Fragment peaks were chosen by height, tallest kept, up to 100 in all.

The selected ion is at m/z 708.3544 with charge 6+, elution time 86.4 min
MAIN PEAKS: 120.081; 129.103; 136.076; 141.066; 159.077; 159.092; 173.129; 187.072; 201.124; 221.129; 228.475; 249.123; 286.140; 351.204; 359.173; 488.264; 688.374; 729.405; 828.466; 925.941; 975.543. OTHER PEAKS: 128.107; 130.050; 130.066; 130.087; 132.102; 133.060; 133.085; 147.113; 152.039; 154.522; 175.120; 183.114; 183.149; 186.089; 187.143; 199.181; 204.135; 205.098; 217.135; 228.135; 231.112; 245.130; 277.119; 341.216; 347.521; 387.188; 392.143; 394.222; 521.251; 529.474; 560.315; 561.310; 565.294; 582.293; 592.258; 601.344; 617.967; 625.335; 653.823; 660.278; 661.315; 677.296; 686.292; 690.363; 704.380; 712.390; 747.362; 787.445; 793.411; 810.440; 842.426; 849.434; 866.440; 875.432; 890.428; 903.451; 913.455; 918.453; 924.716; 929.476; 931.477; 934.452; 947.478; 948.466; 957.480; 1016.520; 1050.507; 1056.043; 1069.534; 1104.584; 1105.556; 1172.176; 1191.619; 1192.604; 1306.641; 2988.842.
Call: GEVTFEDVKQVFGQTTIHQHIPFNWDSEFVQLHFGK, probability 90%
PTMs: none; Molecular formula: C197H282N50O56; Monoisotopic mass: 4244.0756 Da; Precursor mass error: +1.7 ppm; Explained intensity: 43%; Cleavages seen: 16 of 35; Species: Homo sapiens; Observed mass: 4244.083 Da; Stretches of unproven order: G1-E2, F5-I21, P22-N24
Fragment assignments:
F immonium 120.081
y1-H2O 129.103
y1-NH3 130.087
y1 147.113
a2 159.077
W immonium 159.092
b2 187.072
y5+++ 201.124
y2 204.135
b3 286.140
VQL internal 341.216
y3 351.204
PFN internal 359.173
b4 387.188
FED internal 392.143
y4 488.264
y5 601.344
y11++ 653.823
PFNWD internal 660.278
y6 729.405
y7 828.466
b24+++ 918.453
y15++ 925.941
b17-H2O++ 931.477
y8 975.543
y9 1104.584
y10 1191.619
y11 1306.641

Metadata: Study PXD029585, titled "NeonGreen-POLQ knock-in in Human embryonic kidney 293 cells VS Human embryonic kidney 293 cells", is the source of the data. The sample material stems from Homo sapiens. Sample conditions: strain: HEK-293T; material: nuclear extract; extract: mNeonGreen-Trap immunoprecipitation. The proteins were cleaved with trypsin. Spectra from Orbitrap Exploris 480, fragmentation method HCD.